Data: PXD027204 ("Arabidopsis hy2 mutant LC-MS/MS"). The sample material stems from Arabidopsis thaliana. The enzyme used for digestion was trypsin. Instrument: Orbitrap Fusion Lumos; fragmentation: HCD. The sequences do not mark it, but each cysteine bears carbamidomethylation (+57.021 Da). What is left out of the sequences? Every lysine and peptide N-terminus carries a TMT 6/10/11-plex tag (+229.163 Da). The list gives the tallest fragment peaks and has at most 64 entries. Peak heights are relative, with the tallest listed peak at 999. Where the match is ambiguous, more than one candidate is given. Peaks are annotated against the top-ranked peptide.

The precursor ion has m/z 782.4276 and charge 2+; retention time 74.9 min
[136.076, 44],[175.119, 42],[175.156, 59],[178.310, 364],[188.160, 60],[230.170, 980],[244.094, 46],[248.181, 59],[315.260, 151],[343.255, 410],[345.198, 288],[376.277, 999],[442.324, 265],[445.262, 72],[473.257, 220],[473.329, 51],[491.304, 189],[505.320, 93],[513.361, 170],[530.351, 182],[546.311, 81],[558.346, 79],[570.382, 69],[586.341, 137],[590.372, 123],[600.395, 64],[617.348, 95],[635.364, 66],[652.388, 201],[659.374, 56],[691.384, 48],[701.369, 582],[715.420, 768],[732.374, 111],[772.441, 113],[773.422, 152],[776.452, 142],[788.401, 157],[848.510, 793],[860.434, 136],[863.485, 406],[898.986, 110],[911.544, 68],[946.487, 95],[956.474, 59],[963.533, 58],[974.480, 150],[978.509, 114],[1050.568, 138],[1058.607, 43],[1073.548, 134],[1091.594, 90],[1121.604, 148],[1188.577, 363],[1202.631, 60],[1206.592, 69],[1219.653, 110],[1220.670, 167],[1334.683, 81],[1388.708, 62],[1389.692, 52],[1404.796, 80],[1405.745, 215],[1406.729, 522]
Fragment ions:
mz,ion
376.277,y1
491.304,y2
590.372,y3
776.452,y4
863.485,y5
978.509,y6
1091.594,y7
1219.653,y8
345.198,b1
473.257,b2
586.341,b3
701.369,b4
788.401,b5
974.480,b6
1073.548,b7
1188.577,b8
1202.631,y8-NH3
956.474,b6-H2O
445.262,a2
558.346,a3
946.487,a6
773.422,prec-H2O++
230.170,intact tag
Match: DQLDSWVDK
Certainty: high
Next best: none in contention
Chemical formula: C64[13C]8H112N14[15N]2O22 | Calculated mass: 1562.8346 Da | Intensity explained: 47% | Stretches of unproven order: none
Probably mixed in: LVASDPVFEK, 2+, precursor 781.96. Ions: b2 442.324, y2 505.320, b3 513.361, b4 600.395, y3 652.388, b5 715.420, y5 848.510, b7 911.544, y6 963.533, y7 1050.568, b8 1058.607, y8 1121.604, y9 1220.670